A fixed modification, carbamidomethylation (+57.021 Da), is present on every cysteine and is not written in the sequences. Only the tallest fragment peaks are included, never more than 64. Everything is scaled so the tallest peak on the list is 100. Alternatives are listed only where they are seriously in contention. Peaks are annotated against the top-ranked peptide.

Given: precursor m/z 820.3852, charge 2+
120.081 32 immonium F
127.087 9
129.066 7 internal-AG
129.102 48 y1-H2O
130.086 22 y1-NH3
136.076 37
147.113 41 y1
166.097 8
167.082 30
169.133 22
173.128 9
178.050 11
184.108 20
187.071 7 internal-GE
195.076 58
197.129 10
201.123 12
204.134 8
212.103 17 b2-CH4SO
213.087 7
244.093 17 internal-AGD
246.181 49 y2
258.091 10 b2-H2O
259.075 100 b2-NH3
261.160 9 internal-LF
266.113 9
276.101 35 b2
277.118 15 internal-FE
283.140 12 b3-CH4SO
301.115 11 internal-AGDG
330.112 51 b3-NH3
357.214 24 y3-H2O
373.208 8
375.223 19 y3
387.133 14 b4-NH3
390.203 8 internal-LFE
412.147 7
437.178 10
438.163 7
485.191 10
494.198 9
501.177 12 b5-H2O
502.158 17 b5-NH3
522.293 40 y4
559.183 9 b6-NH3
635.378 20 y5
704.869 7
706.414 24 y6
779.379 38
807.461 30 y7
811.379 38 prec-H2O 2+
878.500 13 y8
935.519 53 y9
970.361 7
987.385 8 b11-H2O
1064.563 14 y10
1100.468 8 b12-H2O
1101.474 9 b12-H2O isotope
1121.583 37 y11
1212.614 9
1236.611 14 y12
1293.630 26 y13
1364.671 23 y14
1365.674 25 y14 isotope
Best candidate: QM(ox)AGDGEGATALFEVK (99%)
PTMs: oxidation on M2; Molecular formula: C69H110N18O26S; Protein: Arginine biosynthesis bifunctional protein ArgJ (argJ, C7GEI1); Location: 288-303; Precursor neutral mass: 1638.756 Da; Order not fixed by the main ion series: Q1-M2

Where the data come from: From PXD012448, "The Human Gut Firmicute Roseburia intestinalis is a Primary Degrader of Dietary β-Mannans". The sample material stems from Roseburia intestinalis L1-82. Conditions of this sample: strain: L1-82; genome: PRJNA30005; medium: YCFA with 0.5% acetylated galactoglucomannan; time: mid-exponential phase. Protease: trypsin. How were the spectra acquired? On Q Exactive, using HCD.